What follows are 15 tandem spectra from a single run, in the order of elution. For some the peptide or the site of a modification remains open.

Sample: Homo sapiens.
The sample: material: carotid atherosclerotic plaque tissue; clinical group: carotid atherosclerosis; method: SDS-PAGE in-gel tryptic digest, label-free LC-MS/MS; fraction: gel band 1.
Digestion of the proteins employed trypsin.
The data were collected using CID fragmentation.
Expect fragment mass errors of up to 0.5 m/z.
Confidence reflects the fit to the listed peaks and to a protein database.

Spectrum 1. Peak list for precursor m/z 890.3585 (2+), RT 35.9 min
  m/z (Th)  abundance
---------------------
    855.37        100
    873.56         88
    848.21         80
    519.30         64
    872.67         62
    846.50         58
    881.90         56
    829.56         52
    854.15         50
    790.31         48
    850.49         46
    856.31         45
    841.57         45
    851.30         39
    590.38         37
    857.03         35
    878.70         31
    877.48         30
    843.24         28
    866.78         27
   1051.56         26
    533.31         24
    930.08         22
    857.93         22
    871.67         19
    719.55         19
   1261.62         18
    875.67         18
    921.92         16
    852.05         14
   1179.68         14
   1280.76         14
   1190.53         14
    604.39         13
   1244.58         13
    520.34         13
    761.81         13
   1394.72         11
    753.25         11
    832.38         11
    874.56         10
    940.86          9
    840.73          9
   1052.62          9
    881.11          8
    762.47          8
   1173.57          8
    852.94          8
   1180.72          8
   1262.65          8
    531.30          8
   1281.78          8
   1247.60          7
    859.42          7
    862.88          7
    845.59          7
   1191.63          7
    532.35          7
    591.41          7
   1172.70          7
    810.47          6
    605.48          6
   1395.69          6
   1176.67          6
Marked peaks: y4 = 519.30, y4 13C = 520.34, y5 = 590.38, y5 13C = 591.41, y13^2+ = 761.81, y7 = 790.31, y14^2+ = 810.47, y8-H2O = 859.42, y8 = 877.48, y9 = 1051.56, y9 13C = 1052.62, b10-NH3 = 1173.57, y10 = 1179.68, y10 13C = 1180.72, b10 = 1190.53, b10 13C = 1191.63, b11-NH3 = 1244.58, b11 = 1261.62, y11 = 1280.76, y11 13C = 1281.78, y12 = 1394.72, y12 13C = 1395.69
Suggested sequence: C[Carbamidomethyl]PQNTQC[Propionamide]SAEAPSC[Carbamidomethyl]R - 40%

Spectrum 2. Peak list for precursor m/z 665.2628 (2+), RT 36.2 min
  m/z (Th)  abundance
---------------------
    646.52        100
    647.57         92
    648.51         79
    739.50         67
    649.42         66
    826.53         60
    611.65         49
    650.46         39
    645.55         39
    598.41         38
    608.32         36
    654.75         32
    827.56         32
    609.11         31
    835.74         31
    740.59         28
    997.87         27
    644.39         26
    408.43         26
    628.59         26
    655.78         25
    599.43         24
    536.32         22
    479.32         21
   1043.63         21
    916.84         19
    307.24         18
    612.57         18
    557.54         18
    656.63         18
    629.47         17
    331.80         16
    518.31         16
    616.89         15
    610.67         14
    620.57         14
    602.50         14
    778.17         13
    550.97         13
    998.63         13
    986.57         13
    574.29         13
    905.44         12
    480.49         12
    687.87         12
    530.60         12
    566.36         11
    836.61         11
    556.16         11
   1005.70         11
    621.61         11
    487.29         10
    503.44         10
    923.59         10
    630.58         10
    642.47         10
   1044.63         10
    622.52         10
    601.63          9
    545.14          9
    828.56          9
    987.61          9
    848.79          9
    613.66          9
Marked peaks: y2 = 307.24, y3 = 408.43, y4 = 479.32, b5-NH3 = 487.29, y10^2+ = 550.97, b6-NH3 = 574.29, y11^2+ = 608.32, y5 = 642.47, y6 = 739.50, y6 13C = 740.59, y7 = 826.53, y7 13C = 827.56, b9-NH3 = 905.44, y8 = 986.57, y8 13C = 987.61, y9 = 1043.63, y9 13C = 1044.63
Suggested sequence: NN[Deamidated]GGC[Carbamidomethyl]SPYATC[Carbamidomethyl]K - 95%
Calculated mass: 1328.5125 Da; Protein match: Stabilin-1 (STAB1, Q9NY15); Protein positions: 1547-1558

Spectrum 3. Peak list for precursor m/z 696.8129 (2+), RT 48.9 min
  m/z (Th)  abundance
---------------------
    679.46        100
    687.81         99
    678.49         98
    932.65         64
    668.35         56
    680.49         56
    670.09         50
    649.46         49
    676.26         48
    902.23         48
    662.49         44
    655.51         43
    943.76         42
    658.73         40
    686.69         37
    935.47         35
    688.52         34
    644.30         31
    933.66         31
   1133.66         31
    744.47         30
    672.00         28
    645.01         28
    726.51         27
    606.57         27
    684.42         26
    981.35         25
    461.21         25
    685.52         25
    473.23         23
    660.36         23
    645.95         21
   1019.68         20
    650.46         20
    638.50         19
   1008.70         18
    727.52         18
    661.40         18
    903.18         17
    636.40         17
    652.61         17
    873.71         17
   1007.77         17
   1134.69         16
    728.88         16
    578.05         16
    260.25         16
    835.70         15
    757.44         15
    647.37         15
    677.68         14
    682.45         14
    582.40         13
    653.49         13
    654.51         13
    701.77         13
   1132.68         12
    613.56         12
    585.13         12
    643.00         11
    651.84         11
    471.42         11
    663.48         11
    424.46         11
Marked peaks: b2 = 260.25, y4 = 424.46, b4 = 461.21, y11^2+ = 647.37, y6 = 649.46, y6 13C = 650.46, prec-H2O^2+ = 687.81, b6-H2O = 726.51, b6 = 744.47, y7 = 835.70, y8 = 932.65, y8 13C = 933.66, y9 = 1019.68, b9 = 1132.68, y10 = 1133.66, y10 13C = 1134.69
Suggested sequence: VC[Carbamidomethyl]NSPE[Carbamidomethyl]PQYGGK - 90%
Calculated mass: 1391.6140 Da; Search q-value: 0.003; Protein match: Thrombospondin-2 (THBS2, P35442); Protein positions: 520-531

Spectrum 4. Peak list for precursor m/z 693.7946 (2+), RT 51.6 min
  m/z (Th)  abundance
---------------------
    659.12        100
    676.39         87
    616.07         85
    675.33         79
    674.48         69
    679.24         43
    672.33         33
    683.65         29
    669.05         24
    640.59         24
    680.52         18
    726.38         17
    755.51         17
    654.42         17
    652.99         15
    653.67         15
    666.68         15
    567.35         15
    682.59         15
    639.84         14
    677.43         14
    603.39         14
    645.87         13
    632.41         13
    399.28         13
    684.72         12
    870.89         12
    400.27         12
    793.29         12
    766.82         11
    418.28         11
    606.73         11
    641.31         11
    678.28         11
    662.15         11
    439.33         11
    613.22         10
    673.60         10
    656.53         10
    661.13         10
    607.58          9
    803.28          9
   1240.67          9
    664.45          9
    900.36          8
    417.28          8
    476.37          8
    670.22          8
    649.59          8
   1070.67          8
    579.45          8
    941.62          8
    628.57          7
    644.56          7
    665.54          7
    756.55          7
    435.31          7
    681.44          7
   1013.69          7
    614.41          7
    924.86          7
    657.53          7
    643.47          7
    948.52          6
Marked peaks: a4 = 418.28, y3 = 439.33, y5 = 567.35, y10^2+ = 616.07, b5 = 632.41, y6 = 654.42, y7 = 755.51, y7 13C = 756.55, y8 = 941.62, b9 = 948.52, y9 = 1070.67, b11 = 1240.67
Suggested sequence: GVC[Carbamidomethyl]EE[Carbamidomethyl]TSGAYEK - 65%; else GVC[Carbamidomethyl]E[Carbamidomethyl]ETSGAYEK - 10%
The doubt is over which residue is modified.

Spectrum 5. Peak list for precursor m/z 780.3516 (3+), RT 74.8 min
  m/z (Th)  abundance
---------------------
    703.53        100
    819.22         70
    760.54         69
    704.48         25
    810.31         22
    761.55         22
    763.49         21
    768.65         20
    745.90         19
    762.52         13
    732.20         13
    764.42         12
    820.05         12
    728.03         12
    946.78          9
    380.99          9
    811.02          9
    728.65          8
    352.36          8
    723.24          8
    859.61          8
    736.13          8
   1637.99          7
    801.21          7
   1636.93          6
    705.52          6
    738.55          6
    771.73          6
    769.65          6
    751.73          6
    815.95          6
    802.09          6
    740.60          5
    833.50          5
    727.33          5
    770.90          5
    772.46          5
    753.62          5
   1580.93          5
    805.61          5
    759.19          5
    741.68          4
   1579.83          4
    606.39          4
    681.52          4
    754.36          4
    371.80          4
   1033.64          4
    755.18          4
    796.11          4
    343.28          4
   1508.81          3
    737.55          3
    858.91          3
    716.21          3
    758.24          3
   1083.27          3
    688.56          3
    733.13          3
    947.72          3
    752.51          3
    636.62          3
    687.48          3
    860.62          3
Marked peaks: y7^2+ = 352.36, y6 = 606.39, b11-H2O^2+ = 688.56, y7 = 703.53, y7 13C = 704.48, b12-H2O^2+ = 732.20, b13-H2O^2+ = 760.54, b14-H2O^2+ = 810.31, b14^2+ = 819.22, b6 = 833.50, y9 = 859.61, y9 13C = 860.62, b17^2+ or y10 = 946.78, b20^2+ = 1083.27, b14 = 1636.93, b14 13C = 1637.99
Suggested sequence: KYTYNYEAE[Carbamidomethyl]SSSGVPGTADSR - 20%; else KYTYNYE[Carbamidomethyl]AESSSGVPGTADSR - 20%
The doubt is over which residue is modified.

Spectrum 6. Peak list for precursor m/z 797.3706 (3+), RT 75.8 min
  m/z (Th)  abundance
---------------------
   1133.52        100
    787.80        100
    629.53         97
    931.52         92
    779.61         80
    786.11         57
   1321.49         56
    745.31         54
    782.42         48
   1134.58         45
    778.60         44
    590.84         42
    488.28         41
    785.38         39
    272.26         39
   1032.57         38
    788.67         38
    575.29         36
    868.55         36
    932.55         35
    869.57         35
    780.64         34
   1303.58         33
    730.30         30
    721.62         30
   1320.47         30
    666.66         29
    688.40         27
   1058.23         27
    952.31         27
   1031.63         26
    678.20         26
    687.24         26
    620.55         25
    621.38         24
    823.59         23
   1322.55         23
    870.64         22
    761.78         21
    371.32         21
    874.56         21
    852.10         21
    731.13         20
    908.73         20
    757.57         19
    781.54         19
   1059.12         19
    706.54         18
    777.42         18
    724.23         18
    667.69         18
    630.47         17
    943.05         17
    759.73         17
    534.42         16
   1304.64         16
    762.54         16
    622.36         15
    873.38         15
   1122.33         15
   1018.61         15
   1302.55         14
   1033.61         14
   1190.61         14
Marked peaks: y4 = 488.28, y5 = 575.29, y12^2+ = 629.53, b12^2+ = 666.66, y13^2+ = 687.24, y6 = 688.40, b13^2+ = 730.30, b6 = 745.31, y21^3+ = 759.73, b15-H2O^2+ or y7-H2O = 785.38, y16^2+ = 823.59, b16^2+ = 852.10, y17^2+ = 873.38, y8 = 874.56, b17^2+ = 908.73, y9 = 931.52, y9 13C = 932.55, b18-H2O^2+ = 943.05, b9 = 1018.61, b20^2+ = 1058.23, b10 = 1133.52, b10 13C = 1134.58
Suggested sequence: LKE[Methyl]TC[Carbamidomethyl]VSGEDPTQGADLSPDEK - 55%; else LK[Methyl]ETC[Carbamidomethyl]VSGEDPTQGADLSPDEK - 25%
The doubt is over which residue is modified.

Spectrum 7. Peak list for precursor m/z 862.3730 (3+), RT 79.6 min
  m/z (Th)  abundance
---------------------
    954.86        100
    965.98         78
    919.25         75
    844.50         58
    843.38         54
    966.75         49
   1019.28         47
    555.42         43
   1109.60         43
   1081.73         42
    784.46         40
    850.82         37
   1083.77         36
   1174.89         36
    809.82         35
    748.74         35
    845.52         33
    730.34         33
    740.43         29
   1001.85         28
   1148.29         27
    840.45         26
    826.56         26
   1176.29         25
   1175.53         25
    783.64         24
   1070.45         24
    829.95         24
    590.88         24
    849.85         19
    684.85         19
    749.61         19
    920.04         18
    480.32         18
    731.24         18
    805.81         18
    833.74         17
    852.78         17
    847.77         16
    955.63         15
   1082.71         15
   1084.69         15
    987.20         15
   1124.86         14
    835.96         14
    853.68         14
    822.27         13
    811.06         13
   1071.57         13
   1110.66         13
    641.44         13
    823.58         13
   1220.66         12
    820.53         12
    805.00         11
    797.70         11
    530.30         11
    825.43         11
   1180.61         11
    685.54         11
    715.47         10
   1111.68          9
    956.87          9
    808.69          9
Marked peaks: y9^2+ = 555.42, y10^2+ = 590.88, y11^2+ = 641.44, y12^2+ = 684.85, y14^2+ = 805.81, y16^2+ = 919.25, y17^2+ = 954.86, y18^2+ = 1019.28, b9-H2O = 1070.45, b9-H2O 13C = 1071.57, y19^2+ = 1083.77, y9 = 1109.60, y9 13C = 1110.66, y10 = 1180.61
Suggested sequence: EC[Carbamidomethyl]EEEAINIQ[Deamidated]STAPEEEHESPR - 85%; else EC[Carbamidomethyl]EEEAIN[Deamidated]IQSTAPEEEHESPR - 5%; else EC[Carbamidomethyl]EEEAINIQSTAPEEEHESPR isolated at M+1 - 5%
Calculated mass: 2584.0871 Da; Protein match: Utrophin (UTRN, P46939); Protein positions: 276-297

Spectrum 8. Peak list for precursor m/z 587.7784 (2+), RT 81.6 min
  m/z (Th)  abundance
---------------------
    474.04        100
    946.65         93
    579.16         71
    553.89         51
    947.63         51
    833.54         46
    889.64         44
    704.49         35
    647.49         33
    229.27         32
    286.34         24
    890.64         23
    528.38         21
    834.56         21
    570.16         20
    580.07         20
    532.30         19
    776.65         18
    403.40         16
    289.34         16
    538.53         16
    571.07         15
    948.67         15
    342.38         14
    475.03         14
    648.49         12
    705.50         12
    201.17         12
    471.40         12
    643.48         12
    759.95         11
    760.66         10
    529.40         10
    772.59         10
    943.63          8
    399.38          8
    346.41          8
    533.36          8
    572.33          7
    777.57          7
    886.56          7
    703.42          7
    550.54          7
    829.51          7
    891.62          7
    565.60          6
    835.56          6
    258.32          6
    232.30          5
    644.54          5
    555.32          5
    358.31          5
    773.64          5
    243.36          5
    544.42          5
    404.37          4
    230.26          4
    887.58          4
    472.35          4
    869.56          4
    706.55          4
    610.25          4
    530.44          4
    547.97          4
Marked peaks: a2 = 201.17, b2 = 229.27, y2 = 232.30, b3 = 342.38, y3 = 346.41, y7^2+ = 474.04, b4 = 528.38, b4 13C = 529.40, y4 = 532.30, y4 13C = 533.36, y8^2+ = 538.53, prec-H2O^2+ = 579.16, b5 = 643.48, b5 13C = 644.54, y5 = 647.49, y5 13C = 648.49, b6 = 829.51, y6 = 833.54, y6 13C = 834.56, b7 = 943.63, y7 = 946.65, y7 13C = 947.63
Suggested sequence: VELE[Carbamidomethyl]DWNGR - 35%; else VELED[Carbamidomethyl]WNGR - 35%
The doubt is over which residue is modified.

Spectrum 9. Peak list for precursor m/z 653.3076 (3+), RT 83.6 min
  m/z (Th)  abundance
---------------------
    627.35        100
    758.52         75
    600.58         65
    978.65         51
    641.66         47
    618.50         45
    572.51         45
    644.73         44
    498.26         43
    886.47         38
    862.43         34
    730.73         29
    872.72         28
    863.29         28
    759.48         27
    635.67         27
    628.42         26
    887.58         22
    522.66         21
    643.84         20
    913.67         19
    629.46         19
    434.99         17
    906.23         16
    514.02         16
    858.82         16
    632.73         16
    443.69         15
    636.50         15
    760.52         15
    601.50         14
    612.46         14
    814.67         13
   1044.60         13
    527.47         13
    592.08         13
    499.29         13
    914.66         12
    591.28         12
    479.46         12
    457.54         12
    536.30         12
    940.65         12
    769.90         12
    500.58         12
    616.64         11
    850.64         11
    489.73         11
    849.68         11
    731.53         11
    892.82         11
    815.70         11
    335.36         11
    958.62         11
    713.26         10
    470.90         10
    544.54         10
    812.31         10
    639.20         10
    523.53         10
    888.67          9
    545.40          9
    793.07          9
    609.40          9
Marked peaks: y2 = 335.36, b8^2+ = 457.54, y7^2+ = 479.46, y3 = 498.26, y3 13C = 499.29, b10^2+ = 536.30, y9^2+ = 572.51, b11^2+ = 600.58, b5 = 612.46, y4 = 627.35, y4 13C = 628.42, b13^2+ = 730.73, y5 = 758.52, y5 13C = 759.48, y6 = 886.47, y6 13C = 887.58, b8 or y15-H2O^2+ = 913.67, y8 = 1044.60
Suggested sequence: IQKLESDVSAQMEYC[Carbamidomethyl]R isolated at M+1 - 75%; else IQKLESDVSAQ[Deamidated]MEYC[Carbamidomethyl]R - 10%
Deamidation and a 13C precursor both add about 1 Da.
Protein match: Fibrinogen beta chain (FGB, P02675); Protein positions: 209-224

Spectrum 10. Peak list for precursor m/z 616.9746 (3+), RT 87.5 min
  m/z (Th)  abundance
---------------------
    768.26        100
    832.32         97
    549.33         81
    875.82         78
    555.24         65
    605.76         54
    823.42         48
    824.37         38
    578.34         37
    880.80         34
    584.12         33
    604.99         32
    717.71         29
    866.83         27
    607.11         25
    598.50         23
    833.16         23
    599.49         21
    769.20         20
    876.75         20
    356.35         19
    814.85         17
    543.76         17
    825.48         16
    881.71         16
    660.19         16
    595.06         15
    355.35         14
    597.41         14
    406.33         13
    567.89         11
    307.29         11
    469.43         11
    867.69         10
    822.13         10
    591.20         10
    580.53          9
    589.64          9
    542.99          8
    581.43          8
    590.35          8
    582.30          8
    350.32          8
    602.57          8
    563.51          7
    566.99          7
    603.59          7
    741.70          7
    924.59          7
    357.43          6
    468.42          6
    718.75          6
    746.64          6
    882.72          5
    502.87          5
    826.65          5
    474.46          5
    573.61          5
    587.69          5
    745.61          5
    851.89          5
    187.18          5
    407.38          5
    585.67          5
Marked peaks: y8^2+ = 502.87, y14^3+ = 555.24, y15^3+ = 584.12, b11^2+ = 595.06, y11^2+ = 660.19, y12^2+ = 717.71, y13^2+ = 768.26, b14^2+ = 823.42, y14^2+ = 832.32, b15^2+ = 851.89, y15^2+ = 875.82
Suggested sequence: VSQTDNSITLEWRN[Deamidated]GK - 90%; else VSQTDN[Deamidated]SITLEWRNGK - 5%
The doubt is over which residue is modified.
Calculated mass: 1847.9014 Da; Protein match: Tenascin (TNC, P24821); Protein positions: 902-917

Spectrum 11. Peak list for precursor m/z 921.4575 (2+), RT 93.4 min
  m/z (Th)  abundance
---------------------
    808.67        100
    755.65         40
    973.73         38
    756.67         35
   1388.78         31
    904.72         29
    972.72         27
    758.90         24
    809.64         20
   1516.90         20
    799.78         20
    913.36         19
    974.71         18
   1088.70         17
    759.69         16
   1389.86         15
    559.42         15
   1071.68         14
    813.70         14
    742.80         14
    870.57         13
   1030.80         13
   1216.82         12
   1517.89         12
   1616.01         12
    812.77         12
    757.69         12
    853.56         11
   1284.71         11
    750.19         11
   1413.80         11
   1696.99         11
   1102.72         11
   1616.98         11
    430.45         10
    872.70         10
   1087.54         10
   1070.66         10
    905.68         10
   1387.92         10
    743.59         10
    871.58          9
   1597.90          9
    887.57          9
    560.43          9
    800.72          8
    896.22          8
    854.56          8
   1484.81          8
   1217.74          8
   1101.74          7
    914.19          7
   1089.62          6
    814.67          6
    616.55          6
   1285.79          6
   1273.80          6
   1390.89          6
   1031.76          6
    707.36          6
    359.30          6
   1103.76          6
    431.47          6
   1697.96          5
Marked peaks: y3 = 359.30, y4 = 430.45, y5 = 559.42, y7 = 755.65, b7-NH3 = 853.56, b7-NH3 13C = 854.56, b7 = 870.57, b7 13C = 871.58, y9 = 972.72, b9-NH3 = 1070.66, b9 = 1087.54, y10 = 1101.74, y12 = 1387.92, y14-NH3 = 1597.90
Suggested sequence: VQVQD[Carbamidomethyl]NEGC[Carbamidomethyl]PVEALVK - 55%; else VQVQDNE[Carbamidomethyl]GC[Carbamidomethyl]PVEALVK - 15%
The doubt is over which residue is modified.

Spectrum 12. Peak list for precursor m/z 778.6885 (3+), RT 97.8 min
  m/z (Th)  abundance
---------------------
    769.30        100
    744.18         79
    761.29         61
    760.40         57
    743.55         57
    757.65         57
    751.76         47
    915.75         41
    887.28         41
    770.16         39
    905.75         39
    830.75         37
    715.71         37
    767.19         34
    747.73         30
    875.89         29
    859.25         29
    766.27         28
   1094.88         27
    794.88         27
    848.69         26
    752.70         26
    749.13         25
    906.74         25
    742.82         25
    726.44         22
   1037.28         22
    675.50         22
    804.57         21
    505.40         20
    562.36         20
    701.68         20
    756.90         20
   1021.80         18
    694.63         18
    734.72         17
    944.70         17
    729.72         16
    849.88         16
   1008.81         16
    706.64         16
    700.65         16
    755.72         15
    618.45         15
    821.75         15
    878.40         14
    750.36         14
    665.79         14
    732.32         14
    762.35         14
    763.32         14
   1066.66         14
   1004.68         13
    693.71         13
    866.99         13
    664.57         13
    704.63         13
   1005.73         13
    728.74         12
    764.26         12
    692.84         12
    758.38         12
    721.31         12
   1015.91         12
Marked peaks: y4 = 562.36, y10^2+ = 664.57, b12^2+ = 665.79, y5 = 675.50, b13^2+ = 715.71, y11^2+ = 728.74, y6 = 804.57, b15^2+ = 830.75, b9 = 878.40, b16^2+ = 887.28, b17^2+ = 944.70, y8 = 1004.68
Suggested sequence: VHSPSGALEEC[Carbamidomethyl]YVTEIDQD[Carbamidomethyl]K - 25%; else VHSPSGALEEC[Carbamidomethyl]YVTE[Carbamidomethyl]IDQDK - 25%; else VHSPSGALEEC[Carbamidomethyl]YVTEID[Carbamidomethyl]QDK - 20%
The doubt is over which residue is modified.

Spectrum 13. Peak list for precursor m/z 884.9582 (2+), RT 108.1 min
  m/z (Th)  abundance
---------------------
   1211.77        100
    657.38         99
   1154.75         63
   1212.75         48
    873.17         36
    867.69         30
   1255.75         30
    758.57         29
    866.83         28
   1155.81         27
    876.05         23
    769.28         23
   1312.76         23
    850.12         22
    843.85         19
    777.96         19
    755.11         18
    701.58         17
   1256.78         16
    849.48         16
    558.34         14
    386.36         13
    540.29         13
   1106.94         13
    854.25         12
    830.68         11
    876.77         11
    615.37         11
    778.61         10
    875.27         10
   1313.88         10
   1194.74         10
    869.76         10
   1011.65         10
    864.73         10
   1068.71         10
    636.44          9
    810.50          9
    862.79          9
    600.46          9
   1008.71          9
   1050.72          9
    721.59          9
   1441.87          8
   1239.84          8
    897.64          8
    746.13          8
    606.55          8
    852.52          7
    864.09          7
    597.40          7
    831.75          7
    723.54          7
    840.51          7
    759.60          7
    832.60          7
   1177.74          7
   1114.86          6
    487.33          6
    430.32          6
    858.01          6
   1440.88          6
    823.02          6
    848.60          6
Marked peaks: none
Suggested sequence: unassigned

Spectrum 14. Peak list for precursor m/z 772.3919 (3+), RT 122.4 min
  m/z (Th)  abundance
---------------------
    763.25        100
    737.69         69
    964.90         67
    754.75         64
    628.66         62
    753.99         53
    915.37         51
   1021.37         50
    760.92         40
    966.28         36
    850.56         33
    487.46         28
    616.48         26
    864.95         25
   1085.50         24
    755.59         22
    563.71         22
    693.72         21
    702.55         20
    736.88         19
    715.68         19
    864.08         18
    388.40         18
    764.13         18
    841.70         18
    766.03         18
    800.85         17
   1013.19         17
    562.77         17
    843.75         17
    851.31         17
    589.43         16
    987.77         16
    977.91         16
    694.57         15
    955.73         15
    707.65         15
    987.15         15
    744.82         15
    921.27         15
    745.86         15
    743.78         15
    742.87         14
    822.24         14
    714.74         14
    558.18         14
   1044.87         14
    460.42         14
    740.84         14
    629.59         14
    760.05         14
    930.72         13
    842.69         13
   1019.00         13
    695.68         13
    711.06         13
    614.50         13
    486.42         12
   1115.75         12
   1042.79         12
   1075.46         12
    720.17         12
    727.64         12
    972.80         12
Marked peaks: y3 = 388.40, b5 = 486.42, y4 = 487.46, y5 = 616.48, y12^2+ = 693.72, b7 = 702.55, y6 = 715.68, b14^2+ = 736.88, y7 = 843.75, b16^2+ = 850.56, b17^2+ or y16^2+ = 915.37, b9 = 930.72, b18^2+ = 964.90, y17^2+ = 966.28, y8 = 972.80, b19^2+ = 1021.37
Suggested sequence: EAALTSEEVGAD[Carbamidomethyl]LEQVEVLQK - 40%; else EAALTSEE[Carbamidomethyl]VGADLEQVEVLQK - 15%; else EAALTSE[Carbamidomethyl]EVGADLEQVEVLQK - 10%
The doubt is over which residue is modified.

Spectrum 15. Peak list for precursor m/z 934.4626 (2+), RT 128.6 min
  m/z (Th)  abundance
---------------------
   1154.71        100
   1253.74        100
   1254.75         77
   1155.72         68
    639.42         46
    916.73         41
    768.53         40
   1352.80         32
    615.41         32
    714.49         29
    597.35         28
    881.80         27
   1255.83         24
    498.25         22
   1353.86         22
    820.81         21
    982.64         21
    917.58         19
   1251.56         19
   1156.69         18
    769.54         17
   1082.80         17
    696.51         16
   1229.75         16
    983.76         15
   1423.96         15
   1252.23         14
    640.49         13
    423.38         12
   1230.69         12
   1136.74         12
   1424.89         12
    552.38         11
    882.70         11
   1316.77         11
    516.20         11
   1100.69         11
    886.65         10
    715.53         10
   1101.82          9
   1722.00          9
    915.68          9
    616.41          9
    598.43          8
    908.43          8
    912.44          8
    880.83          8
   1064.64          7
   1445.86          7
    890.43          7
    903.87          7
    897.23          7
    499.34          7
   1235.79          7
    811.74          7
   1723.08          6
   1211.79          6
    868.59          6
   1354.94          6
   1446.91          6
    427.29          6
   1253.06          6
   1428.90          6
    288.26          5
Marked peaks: a3 = 288.26, y3 = 423.38, b4-H2O = 427.29, b5-H2O = 498.25, y4 = 552.38, b6-H2O = 597.35, b6-H2O 13C = 598.43, b6 = 615.41, b6 13C = 616.41, y5 = 639.42, y5 13C = 640.49, b7-H2O = 696.51, b7 = 714.49, b7 13C = 715.53, y6 = 768.53, y6 13C = 769.54, y14-H2O^2+ = 811.74, y14^2+ = 820.81, b8-H2O = 868.59, b8 = 886.65, y8 = 982.64, y8 13C = 983.76, b10 = 1100.69, y9-H2O = 1136.74, y9 = 1154.71, y9 13C = 1155.72, b11-H2O = 1211.79, b11 = 1229.75, b11 13C = 1230.69, y10-H2O = 1235.79, y10 = 1253.74, y10 13C = 1254.75, b12 = 1316.77, y11 = 1352.80, y11 13C = 1353.86, y12 = 1423.96, y12 13C = 1424.89, b13 = 1445.86, b13 13C = 1446.91, b15 or y15-NH3 = 1722.00
Suggested sequence: EVSEAVVD[Carbamidomethyl]TLESEYLK - 90%
Calculated mass: 1866.9099 Da; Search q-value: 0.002; Protein match: Basement membrane-specific heparan sulfate proteoglycan core protein (HSPG2, P98160); Protein positions: 110-125